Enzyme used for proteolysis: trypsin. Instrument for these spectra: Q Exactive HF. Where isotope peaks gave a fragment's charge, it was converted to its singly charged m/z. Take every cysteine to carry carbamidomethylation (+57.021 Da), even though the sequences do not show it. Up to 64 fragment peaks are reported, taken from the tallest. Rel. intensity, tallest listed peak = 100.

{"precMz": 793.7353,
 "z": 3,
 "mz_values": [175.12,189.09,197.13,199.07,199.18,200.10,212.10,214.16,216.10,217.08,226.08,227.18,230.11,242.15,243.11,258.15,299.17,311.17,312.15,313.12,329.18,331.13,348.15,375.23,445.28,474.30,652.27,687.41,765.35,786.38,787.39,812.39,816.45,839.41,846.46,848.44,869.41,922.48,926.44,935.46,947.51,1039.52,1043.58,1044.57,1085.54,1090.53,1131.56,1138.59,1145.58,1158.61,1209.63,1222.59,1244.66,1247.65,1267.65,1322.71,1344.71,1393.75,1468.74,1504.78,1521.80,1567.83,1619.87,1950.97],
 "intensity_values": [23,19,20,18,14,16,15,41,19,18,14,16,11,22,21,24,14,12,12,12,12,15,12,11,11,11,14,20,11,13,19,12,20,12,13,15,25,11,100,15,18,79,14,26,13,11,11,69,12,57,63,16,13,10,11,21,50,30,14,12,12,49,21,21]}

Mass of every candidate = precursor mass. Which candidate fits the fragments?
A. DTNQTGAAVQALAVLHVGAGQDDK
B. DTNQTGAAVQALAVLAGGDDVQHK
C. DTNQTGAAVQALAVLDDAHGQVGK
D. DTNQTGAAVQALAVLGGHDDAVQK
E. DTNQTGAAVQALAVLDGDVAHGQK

The answer is D, DTNQTGAAVQALAVLGGHDDAVQK. Matched fragment ions of the b and y series: 11 for A, 10 for B, 10 for C, 13 for D and 10 for E.

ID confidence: 0.99
Fragment annotation:
189.09  a2
199.07  b2-H2O
200.10  internal QA
212.10  internal QT-H2O
216.10  internal TN
217.08  b2
230.11  internal QT
242.15  internal AAV
243.11  internal NQ
258.15  y2-NH3
299.17  internal AVQ
313.12  b3-H2O
331.13  b3
445.28  y4
812.39  y7
846.46  y17 2+
869.41  y8
926.44  y9
1039.52  y10
1138.59  y11
1209.63  y12
1322.71  y13
1393.75  y14
1504.78  y15-NH3
1521.80  y15